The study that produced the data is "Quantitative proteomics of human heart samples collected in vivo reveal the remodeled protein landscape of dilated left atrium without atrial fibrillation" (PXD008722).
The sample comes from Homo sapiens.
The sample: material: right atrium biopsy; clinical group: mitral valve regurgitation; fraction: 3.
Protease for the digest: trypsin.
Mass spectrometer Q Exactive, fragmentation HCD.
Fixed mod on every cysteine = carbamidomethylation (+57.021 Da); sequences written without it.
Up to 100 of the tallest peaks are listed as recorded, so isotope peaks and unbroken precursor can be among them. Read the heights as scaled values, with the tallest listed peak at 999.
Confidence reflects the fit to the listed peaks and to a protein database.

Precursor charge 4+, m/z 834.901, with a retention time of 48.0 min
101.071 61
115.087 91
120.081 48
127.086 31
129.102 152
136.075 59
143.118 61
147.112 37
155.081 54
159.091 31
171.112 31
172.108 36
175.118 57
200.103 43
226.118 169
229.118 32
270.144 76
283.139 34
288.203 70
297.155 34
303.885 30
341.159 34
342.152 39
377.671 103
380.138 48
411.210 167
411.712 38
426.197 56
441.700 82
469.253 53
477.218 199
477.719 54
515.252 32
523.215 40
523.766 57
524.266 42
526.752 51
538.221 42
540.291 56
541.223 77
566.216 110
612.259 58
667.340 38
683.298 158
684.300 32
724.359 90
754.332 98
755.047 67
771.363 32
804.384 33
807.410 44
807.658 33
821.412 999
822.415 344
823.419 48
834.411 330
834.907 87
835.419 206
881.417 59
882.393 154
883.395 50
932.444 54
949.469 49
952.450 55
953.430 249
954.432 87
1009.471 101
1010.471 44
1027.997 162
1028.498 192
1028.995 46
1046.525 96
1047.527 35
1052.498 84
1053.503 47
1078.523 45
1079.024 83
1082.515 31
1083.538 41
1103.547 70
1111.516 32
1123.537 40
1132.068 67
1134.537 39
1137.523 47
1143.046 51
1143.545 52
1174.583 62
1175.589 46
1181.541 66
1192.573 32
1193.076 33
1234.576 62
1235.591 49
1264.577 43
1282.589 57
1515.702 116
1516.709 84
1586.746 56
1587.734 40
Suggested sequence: PGAAEDAAAQAVETPGWKAPEDAGPQPGSYEIR
ID confidence: firm, 99%
Also possible: none close
Share of listed intensity explained: 68%
Protein match: Heme-binding protein 2 (HEBP2, Q9Y5Z4)
Location: 9-41
Protein's organism: Homo sapiens
Neutral mass: 3335.575 Da
Cleavage: one end was not made by the enzyme
Peaks accounted for: 101.071: imm. Q | 127.086: a2 | 136.075: imm. Y | 143.118: int. AV-CO | 155.081: b2 | 159.091: imm. W | 171.112: int. AV | 172.108: int. AQ-CO | 175.118: y1 | 200.103: int. AQ | 226.118: b3 | 229.118: int. VE | 283.139: int. GPQ | 288.203: y2 | 297.155: b4 | 341.159: int. PGW | 411.210: y7++ | 411.712: y7++ M+1 | 426.197: b5 | 469.253: int. PGWK | 515.252: y9-NH3++ | 523.215: b6-H2O | 523.766: y9++ | 524.266: y9++ M+1 | 540.291: int. PGWKA | 541.223: b6 | 612.259: b7 | 667.340: y5 | 683.298: b8 | 684.300: b8 M+1 | 724.359: y6 | 754.332: b9 | 804.384: y7-NH3 | 821.412: y7 | 822.415: y7 M+1 | 823.419: y7 M+2 | 882.393: b10 | 883.395: b10 M+1 | 932.444: y8-NH3 | 949.469: y8 | 953.430: b11 | 954.432: b11 M+1 | 1027.997: y19++ | 1028.498: y19++ M+1 | 1028.995: y19++ M+2 | 1046.525: y9 | 1047.527: y9 M+1 | 1052.498: b12 | 1053.503: b12 M+1 | 1078.523: y20++ | 1079.024: y20++ M+1 | 1103.547: y10 | 1137.523: b24-NH3++ | 1143.046: y21++ | 1143.545: y21++ M+1 | 1174.583: y11 | 1175.589: y11 M+1 | 1181.541: b13 | 1192.573: y22++ | 1193.076: y22++ M+1 | 1264.577: b14-H2O | 1282.589: b14 | 1515.702: y14 | 1516.709: y14 M+1 | 1586.746: y15